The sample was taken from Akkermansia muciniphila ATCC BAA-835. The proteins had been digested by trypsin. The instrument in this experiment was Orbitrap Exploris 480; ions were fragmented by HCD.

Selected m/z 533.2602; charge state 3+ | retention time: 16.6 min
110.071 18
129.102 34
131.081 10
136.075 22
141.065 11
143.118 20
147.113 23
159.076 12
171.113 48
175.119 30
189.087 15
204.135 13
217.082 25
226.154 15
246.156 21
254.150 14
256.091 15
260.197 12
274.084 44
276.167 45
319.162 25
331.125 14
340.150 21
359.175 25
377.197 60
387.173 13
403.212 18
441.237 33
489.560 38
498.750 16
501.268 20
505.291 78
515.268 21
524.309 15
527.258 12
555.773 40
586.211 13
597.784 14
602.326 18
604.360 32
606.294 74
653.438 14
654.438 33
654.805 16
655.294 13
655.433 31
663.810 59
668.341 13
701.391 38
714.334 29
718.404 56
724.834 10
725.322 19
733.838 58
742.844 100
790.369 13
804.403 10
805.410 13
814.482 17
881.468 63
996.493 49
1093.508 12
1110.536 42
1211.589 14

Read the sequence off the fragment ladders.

With m/z 533.2602 and charge 3+, the precursor has a neutral mass of 1596.759 Da.

Starting from water plus a proton (19.018), the y series reads from the C-terminus:
y1 175.119: +156.101 = R
y2 246.156: +71.037 = A
y3 377.197: +131.041 = M
y4 505.291: +128.094 = K
y5 604.360: +99.069 = V
y6 718.404: +114.044 = N
y7 881.468: +163.064 = Y
y8 996.493: +115.025 = D
y9 1110.536: +114.043 = N
y10 1211.589: +101.053 = T
Final y -> MH+: 386.18 = a gap (residues unknown)

What the steps support is [386.18]TNDYNVKMAR; they leave the rest open.

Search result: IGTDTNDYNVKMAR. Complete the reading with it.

IGTD weighs 386.180, for the gap of 386.18.
Whole peptide: calculated 1596.757 Da, measured 1596.759.

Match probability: 0.99
Fragment assignments: y1 +R at 175.119; y2 +A at 246.156; y3 +M at 377.197; y4 +K at 505.291; y5 +V at 604.360; y6 +N at 718.404; y7 +Y at 881.468; y7^2 at 441.237; y8 +D at 996.493; y8^2 at 498.750; y9 +N at 1110.536; y9^2 at 555.773; y10 +T at 1211.589; y10^2 at 606.294; y11^2 +D at 663.810; y12^2 +T at 714.334; y13^2 +G at 742.844; b2 +IG at 171.113; y9-NH3 at 1093.508; y10-NH3^2 at 597.784; y11-H2O^2 at 654.805; y11-NH3^2 at 655.294; y13-H2O^2 at 733.838; b3-H2O at 254.150; a2 at 143.118; precursor-H2O^3 at 527.258; int GT-CO at 131.081; int GT-H2O at 141.065; int GT at 159.076; int TD-CO at 189.087; int TD at 217.082; int DTN at 331.125; immonium Y at 136.075